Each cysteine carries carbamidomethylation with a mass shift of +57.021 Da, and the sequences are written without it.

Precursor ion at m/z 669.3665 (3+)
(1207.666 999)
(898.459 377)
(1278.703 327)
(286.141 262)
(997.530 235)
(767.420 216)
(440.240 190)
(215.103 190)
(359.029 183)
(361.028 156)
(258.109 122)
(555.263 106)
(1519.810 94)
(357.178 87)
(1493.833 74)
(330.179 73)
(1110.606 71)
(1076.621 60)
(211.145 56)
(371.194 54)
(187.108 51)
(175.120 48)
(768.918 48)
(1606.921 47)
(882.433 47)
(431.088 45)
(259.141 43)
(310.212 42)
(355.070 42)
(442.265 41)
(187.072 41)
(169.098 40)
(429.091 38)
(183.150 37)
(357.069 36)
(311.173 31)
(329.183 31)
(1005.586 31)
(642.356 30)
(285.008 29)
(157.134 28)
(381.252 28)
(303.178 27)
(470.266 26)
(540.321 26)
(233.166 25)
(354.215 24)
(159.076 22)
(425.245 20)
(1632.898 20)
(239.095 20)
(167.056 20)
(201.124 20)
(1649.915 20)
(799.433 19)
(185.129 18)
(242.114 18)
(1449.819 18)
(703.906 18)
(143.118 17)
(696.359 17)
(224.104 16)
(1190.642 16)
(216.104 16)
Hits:
* VDAALSK[Carbamyl]APLVMVIDHQR - 90%
Modifications: carbamylation on K7 | Chemical formula: C87H148N26O26S | Precursor mass error: -0.1 ppm | Matched intensity: 80% | Bonds covered: 15 of 17 | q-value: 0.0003
Ion assignments:
175.120: y1 +R
303.178: y2 +Q
440.240: y3 +H
555.263: y4 +D
767.420: y6 +VI
898.459: y7 +M
997.530: y8 +V
1110.606: y9 +L
1207.666: y10 +P
1278.703: y11 +A
1449.819: y12 +K[Carbamyl]
768.918: y13^2+ +S
1649.915: y14 +L
215.103: b2 +VD
286.141: b3 +A
357.178: b4 +A
470.266: b5 +L
799.433: b8 +SK[Carbamyl]A
1190.642: y10-17
1519.810: y13-17
1632.898: y14-17
187.108: a2
329.183: a4
442.265: a5
157.134: internal AL-28
159.076: internal DA-28
169.098: internal AP
183.150: internal PL-28
185.129: internal AL
187.072: internal DA
201.124: internal LS
211.145: internal PL
258.109: internal DAA
259.141: internal SK[Carbamyl]
310.212: internal PLV
330.179: internal SK[Carbamyl]A
371.194: internal DAAL
381.252: internal APLV
540.321: internal PLVMV

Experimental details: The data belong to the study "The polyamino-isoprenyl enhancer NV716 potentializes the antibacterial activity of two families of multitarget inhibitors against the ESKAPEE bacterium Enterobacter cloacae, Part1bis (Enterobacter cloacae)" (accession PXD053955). The sample originates from Enterobacter cloacae. Conditions of this sample: strain: ATCC 23355; material: cell lysate; extract: streptavidin enrichment of click-labelled proteins. Proteins were cut into peptides with trypsin. The peptides were measured on Q Exactive Plus. Multiply charged fragments may be listed at their singly charged m/z, since the data were charge-deconvoluted.